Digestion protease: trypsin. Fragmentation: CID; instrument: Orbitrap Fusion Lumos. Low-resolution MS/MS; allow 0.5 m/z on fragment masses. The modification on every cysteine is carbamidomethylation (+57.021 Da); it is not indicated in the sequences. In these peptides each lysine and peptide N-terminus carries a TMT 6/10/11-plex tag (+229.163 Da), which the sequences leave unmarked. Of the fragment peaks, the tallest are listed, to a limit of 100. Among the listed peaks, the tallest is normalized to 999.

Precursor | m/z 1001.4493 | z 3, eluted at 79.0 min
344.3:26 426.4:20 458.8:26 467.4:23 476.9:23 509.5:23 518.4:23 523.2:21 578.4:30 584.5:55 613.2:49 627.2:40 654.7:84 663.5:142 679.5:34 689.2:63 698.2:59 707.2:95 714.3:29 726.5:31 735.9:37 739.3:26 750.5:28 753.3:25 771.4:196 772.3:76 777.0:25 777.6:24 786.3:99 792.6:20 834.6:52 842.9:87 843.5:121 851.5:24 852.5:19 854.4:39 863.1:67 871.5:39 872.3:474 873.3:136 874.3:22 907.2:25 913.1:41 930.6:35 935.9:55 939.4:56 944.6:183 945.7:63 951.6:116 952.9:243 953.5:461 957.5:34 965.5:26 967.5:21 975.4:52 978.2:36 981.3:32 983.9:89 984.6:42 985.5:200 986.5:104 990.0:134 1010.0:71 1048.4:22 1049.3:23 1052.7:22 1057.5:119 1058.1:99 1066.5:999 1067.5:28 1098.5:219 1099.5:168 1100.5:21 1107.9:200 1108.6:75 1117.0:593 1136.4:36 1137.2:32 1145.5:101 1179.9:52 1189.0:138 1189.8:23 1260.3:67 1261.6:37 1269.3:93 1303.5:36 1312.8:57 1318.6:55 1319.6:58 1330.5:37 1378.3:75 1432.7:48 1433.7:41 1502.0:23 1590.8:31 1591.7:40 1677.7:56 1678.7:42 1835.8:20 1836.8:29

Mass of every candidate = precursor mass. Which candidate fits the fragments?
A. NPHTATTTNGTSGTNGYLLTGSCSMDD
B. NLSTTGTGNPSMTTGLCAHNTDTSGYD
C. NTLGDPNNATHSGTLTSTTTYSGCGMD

A.

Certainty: 99%
Interpreted peaks: 1066.5 = b19++; 1117.0 = b20++; 872.3 = y8; 952.9 = b17++ or b7; 1098.5 = y10; 985.5 = y9; 771.4 = y7; 1099.5 = y10 isotope; 663.5 = b11++; 1189.0 = b22++; 873.3 = y8 isotope; 1057.5 = b19-H2O++ or b19-NH3++; 986.5 = y9 isotope; 1145.5 = b21++; 786.3 = b14++; 707.2 = b12++; 842.9 = b15++; 772.3 = y7 isotope; 1319.6 = y12 isotope; 1677.7 = y16; 1318.6 = y12; 1432.7 = y13; 1678.7 = y16 isotope; 1433.7 = y13 isotope; 627.2 = y5; 871.5 = b16++; 854.4 = y8-H2O; 1261.6 = y11; 679.5 = b4; 1590.8 = y15; 578.4 = b3; 714.3 = y6; 750.5 = b5; 344.3 = b1; 753.3 = y7-H2O; 851.5 = b6; 467.4 = y4; 967.5 = y9-H2O; 1835.8 = y18